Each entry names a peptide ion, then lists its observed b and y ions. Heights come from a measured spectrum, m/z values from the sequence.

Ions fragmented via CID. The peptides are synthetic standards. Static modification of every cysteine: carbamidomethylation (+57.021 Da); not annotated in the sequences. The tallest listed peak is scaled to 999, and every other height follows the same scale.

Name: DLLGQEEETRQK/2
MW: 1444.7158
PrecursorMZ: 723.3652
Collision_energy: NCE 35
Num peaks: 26
229.1183 117 b2
275.1714 20 y2
342.2024 63 b3
399.2238 46 b4
431.2725 87 y3
460.2276 6 y7²⁺
524.2569 39 y8²⁺
527.2824 41 b5
532.3202 311 y4
552.7676 594 y9²⁺
586.2831 9 b10²⁺
609.3097 791 y10²⁺
650.3124 6 b11²⁺
656.3250 91 b6
661.3628 232 y5
665.8517 999 y11²⁺
785.3676 34 b7
790.4053 346 y6
914.4102 49 b8
919.4479 387 y7
1015.4578 20 b9
1047.5065 120 y8
1104.5280 489 y9
1171.5590 149 b10
1217.6121 61 y10
1299.6176 97 b11

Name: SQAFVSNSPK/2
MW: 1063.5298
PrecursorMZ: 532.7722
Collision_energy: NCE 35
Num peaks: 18
216.0979 378 b2
244.1656 101 y2
266.6399 1 y5²⁺
287.1350 242 b3
316.1741 3 y6²⁺
331.1976 86 y3
425.2269 12 y8²⁺
434.2034 149 b4
445.2405 67 y4
489.2562 25 y9²⁺
533.2719 1 b5
620.3038 31 b6
631.3409 414 y6
734.3468 23 b7
778.4094 490 y7
821.3788 40 b8
849.4465 999 y8
918.4316 5 b9

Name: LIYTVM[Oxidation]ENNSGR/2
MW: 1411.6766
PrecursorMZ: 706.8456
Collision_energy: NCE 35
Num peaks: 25
227.1754 55 b2
232.1404 15 y2
319.1725 57 y3
338.6541 1 y6²⁺
390.2387 82 b3
412.1718 21 y7²⁺
433.2154 171 y4
461.7060 42 y8²⁺
491.2864 65 b4
512.2299 24 y9²⁺
547.2583 120 y5
590.3548 118 b5
593.7615 999 y10²⁺
650.3035 56 y11²⁺
676.3009 237 y6
737.3902 47 b6
823.3363 644 y7
866.4328 66 b7
922.4047 185 y8
980.4758 247 b8
1023.4524 359 y9
1094.5187 68 b9
1181.5507 40 b10
1186.5157 270 y10
1238.5721 99 b11

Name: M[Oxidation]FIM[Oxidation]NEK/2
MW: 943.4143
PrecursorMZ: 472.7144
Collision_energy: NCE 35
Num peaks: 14
147.1128 26 y1
269.1205 3 y4²⁺
276.1554 33 y2
295.1111 343 b2
325.6625 55 y5²⁺
390.1983 143 y3
399.1967 23 y6²⁺
408.1952 397 b3
537.2337 678 y4
555.2305 67 b4
650.3178 999 y5
669.2735 22 b5
797.3862 146 y6
798.3161 101 b6

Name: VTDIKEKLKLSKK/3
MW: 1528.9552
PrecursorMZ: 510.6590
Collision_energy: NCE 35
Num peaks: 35
138.1075 1 y2²⁺
147.1128 20 y1
201.1234 133 b2
238.1656 1 y4²⁺
275.2078 8 y2
279.1683 1 b5²⁺
302.2130 14 y5²⁺
316.1503 86 b3
358.7551 56 y6²⁺
362.2398 30 y3
422.8026 135 y7²⁺
429.2344 51 b4
464.2791 32 b8²⁺
475.3239 240 y4
487.3239 78 y8²⁺
528.3266 105 b9²⁺
551.3713 263 y9²⁺
557.3293 17 b5
603.4188 62 y5
607.9134 290 y10²⁺
628.3846 53 b11²⁺
665.4268 891 y11²⁺
686.3719 83 b6
692.4321 999 b12²⁺
715.9507 496 y12²⁺
716.5029 587 y6
814.4669 51 b7
844.5978 31 y7
927.5510 38 b8
973.6404 26 y8
1055.6459 26 b9
1101.7354 4 y9
1168.7300 17 b10
1214.8195 1 y10
1255.7620 10 b11

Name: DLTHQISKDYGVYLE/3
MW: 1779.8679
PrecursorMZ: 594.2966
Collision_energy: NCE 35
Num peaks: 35
229.1183 12 b2
261.1445 50 y2
298.1454 1 b5²⁺
330.1660 2 b3
354.6874 4 b6²⁺
398.2034 5 b7²⁺
424.2078 78 y3
462.2509 6 b8²⁺
467.2249 3 b4
493.7451 2 y8²⁺
519.7643 8 b9²⁺
523.2762 6 y4
537.2611 20 y9²⁺
580.2977 10 y5
593.8032 1 y10²⁺
601.2960 5 b10²⁺
629.8068 10 b11²⁺
679.3409 331 b12²⁺
708.3675 34 b6
726.3619 5 y12²⁺
743.3610 6 y6
760.8726 620 b13²⁺
776.8857 28 y13²⁺
795.3995 15 b7
817.4147 999 b14²⁺
833.4278 1 y14²⁺
858.3880 3 y7
923.4945 1 b8
986.4829 2 y8
1038.5215 1 b9
1073.5150 2 y9
1201.5848 1 b10
1258.6062 1 b11
1314.6576 1 y11
1357.6747 1 b12